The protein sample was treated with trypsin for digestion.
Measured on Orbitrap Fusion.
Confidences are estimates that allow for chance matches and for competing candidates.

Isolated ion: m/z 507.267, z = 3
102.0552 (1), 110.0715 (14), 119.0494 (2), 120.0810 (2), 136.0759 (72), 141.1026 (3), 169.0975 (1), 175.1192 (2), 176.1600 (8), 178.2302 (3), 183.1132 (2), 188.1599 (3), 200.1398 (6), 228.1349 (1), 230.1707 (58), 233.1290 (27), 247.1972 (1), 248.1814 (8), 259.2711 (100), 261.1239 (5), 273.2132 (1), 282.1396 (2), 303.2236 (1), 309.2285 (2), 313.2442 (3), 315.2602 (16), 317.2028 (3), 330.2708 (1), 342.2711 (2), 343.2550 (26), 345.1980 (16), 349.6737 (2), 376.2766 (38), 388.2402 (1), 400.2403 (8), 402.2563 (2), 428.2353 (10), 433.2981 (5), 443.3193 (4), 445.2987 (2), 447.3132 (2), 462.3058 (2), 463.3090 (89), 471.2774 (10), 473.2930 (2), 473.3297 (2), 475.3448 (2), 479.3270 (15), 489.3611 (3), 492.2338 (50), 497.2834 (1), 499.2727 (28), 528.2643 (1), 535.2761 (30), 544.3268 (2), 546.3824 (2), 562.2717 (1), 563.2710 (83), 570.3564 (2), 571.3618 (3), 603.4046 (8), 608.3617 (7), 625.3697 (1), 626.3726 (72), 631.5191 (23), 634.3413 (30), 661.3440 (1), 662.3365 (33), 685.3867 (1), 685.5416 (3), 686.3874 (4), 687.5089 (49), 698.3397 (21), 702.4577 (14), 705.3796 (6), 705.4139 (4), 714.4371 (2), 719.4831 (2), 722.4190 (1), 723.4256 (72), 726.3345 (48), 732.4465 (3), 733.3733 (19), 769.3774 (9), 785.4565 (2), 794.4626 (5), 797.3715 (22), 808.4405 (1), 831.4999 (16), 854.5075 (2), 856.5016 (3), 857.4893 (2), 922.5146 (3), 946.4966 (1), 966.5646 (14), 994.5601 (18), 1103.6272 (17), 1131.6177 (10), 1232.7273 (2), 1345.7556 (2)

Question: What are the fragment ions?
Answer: 376.2766 y1+, 463.3090 y2+, 626.3726 y3+, 723.4256 y4+, 794.4626 y5+, 345.1980 b1+, 492.2338 b2+, 563.2710 b3+, 726.3345 b4+, 797.3715 b5+, 445.2987 y2-H2O+, 608.3617 y3-H2O+, 705.4139 y4-H2O+, 428.2353 b2-CH4SO+, 499.2727 b3-CH4SO+, 662.3365 b4-CH4SO+, 733.3733 b5-CH4SO+, 317.2028 a1+, 535.2761 a3+, 698.3397 a4+, 769.3774 a5+, 141.1026 internal-AP-CO, 169.0975 internal-AP, 233.1290 internal-PY-CO, 261.1239 internal-PY, 136.0759 imm(Y), 230.1707 tag ion

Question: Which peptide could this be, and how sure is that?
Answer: [TMT6plex]-DM[Oxidation]AYAPYSK[TMT6plex] (confidence 0.99)

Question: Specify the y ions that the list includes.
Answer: y1, y2, y3, y4 and y5.

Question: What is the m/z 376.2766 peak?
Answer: m/z 376.2766, ion y1+, the last residue (K), charge 1+.

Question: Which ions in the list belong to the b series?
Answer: b1, b2, b3, b4 and b5.